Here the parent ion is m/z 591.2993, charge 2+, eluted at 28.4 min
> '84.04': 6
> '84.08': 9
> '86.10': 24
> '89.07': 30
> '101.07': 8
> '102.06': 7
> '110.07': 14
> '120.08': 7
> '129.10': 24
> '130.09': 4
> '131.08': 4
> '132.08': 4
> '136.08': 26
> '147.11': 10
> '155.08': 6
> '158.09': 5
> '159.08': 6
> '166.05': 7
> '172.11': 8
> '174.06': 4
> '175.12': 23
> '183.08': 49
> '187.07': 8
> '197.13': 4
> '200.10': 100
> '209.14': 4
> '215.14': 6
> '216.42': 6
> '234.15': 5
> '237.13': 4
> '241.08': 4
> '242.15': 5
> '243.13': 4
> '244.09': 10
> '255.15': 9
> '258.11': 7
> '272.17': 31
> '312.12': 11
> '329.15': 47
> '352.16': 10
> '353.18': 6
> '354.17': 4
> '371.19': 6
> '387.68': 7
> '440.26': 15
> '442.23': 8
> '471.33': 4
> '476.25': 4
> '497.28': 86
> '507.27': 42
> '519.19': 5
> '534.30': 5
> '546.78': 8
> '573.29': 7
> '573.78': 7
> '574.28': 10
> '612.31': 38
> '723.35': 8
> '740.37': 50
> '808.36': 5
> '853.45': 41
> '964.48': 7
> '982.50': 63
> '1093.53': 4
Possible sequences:
  AQELQDGPAPR | 0.99
Chemical formula: C49H80N16O18 | Monoisotopic mass: 1180.5836 Da | Intensity explained: 70% | Bonds covered: 8 of 10 | Measured neutral mass: 1180.584 Da | Order not shown by the fragments: A1-Q2, P8-A9
Peak annotations: {"175.12": "y1", "272.17": "y2", "440.26": "y4", "497.28": "y5", "612.31": "y6", "740.37": "y7", "853.45": "y8", "982.50": "y9", "200.10": "b2", "329.15": "b3", "442.23": "b4", "158.09": "y1-NH3", "255.15": "y2-NH3", "723.35": "y7-NH3", "964.48": "y9-H2O", "1093.53": "y10-NH3", "546.78": "y10-H2O^2", "183.08": "b2-NH3", "312.12": "b3-NH3", "172.11": "a2", "155.08": "internal GP", "215.14": "internal EL-CO", "242.15": "internal LQ", "243.13": "internal EL", "244.09": "internal QD", "258.11": "internal QE", "353.18": "internal QEL-H2O", "371.19": "internal QEL", "84.04": "E-H2O immonium", "86.10": "L/I immonium", "101.07": "Q immonium", "102.06": "E immonium"}

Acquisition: Proteins were cut into peptides with trypsin. Fragment spectra were generated by HCD and measured on Q Exactive HF-X.